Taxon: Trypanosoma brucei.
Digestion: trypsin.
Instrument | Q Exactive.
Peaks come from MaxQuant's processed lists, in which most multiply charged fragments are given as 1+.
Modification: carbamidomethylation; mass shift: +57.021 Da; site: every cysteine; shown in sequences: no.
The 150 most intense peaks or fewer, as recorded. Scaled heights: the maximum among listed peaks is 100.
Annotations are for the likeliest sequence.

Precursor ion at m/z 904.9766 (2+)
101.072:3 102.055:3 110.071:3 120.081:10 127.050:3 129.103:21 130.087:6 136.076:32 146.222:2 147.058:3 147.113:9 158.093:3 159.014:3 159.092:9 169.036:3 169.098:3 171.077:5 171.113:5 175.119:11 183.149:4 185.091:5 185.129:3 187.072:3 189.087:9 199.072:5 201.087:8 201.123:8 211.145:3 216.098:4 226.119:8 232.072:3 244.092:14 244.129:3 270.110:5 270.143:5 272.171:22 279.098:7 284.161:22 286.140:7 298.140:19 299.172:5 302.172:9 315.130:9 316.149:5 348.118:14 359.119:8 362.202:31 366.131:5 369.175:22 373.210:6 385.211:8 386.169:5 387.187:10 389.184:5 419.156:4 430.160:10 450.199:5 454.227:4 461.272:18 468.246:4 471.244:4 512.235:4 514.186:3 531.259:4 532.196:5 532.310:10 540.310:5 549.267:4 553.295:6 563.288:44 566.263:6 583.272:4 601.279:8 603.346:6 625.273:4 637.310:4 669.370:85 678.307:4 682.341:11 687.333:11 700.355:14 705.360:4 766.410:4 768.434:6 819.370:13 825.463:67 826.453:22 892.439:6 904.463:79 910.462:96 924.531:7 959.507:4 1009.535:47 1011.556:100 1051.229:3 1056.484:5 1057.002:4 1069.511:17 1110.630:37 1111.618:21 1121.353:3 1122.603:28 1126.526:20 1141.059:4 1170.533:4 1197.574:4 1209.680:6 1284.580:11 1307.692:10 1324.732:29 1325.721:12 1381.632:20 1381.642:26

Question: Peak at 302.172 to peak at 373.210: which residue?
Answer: Subtraction gives 71.038, which matches the residue mass of alanine (A) (71.037).

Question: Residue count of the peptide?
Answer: A total of 18 residues.

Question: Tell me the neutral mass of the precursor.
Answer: That works out to 1807.939 Da: (m/z − 1.00728) × 2.

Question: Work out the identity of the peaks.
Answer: {"147.113": "y(1)+", "362.202": "y(3)+", "461.272": "y(4)+", "532.310": "y(5)+", "603.346": "y(6)+", "766.410": "y(7)+", "910.462": "y(9)+", "1009.535": "y(10)+", "1122.603": "y(11)+", "1307.692": "y(13)+", "189.087": "b(2)+", "302.172": "b(3)+", "373.210": "b(4)+", "687.333": "b(7)+", "129.103": "y(1)-H2O+", "130.087": "y(1)-NH3+", "244.129": "y(2)-NH3+", "553.295": "y(11)-NH3++", "171.077": "b(2)-H2O+", "284.161": "b(3)-H2O+", "299.172": "NAL internal", "315.130": "AEN internal", "386.169": "AENA internal", "102.055": "E immonium", "136.076": "Y immonium"}

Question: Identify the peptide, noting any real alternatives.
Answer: TSIAENALVGSYAAVTNK, 0.99

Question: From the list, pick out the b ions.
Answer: b2, b3, b4 and b7.

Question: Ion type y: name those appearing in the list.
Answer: y1, y3, y4, y5, y6, y7, y9, y10, y11 and y13.

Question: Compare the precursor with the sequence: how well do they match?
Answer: Against the calculated m/z of 904.9731, the error is +3.9 ppm.

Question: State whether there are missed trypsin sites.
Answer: It has none.